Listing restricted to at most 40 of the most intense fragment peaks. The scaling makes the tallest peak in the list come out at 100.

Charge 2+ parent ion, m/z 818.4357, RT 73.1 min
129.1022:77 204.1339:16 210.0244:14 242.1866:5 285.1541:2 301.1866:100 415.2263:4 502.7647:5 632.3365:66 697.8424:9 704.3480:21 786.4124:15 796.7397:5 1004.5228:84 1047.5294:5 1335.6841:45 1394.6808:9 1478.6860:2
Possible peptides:
1) LKGAFDPHNQLNPGK: 0.90
PTMs: none
Intensity explained: 91%
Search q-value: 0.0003
Source protein: D-2-hydroxyglutarate dehydrogenase (ydiJ, Q88EH0)
Location: 518-532
Species: Pseudomonas putida
Neutral mass: 1634.857 Da
Peak assignments:
129.1022 → y1-H2O
204.1339 → y2
242.1866 → b2
301.1866 → y3
415.2263 → y4
502.7647 → y9++
632.3365 → b6
697.8424 → y13++
704.3480 → internal PHNQLN
1004.5228 → y9
1335.6841 → b12
1394.6808 → y13

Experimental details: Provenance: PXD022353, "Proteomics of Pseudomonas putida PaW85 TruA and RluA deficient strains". The sample was sourced from Pseudomonas putida KT2440. Experimental condition: strain: PaW85 (KT2440 isogenic); material: whole cells; genotype: rluA deletion; medium: M9 glucose + casamino acids; time: mid-log phase. Proteins were cut into peptides with trypsin. The mass spectrometer was LTQ Orbitrap XL.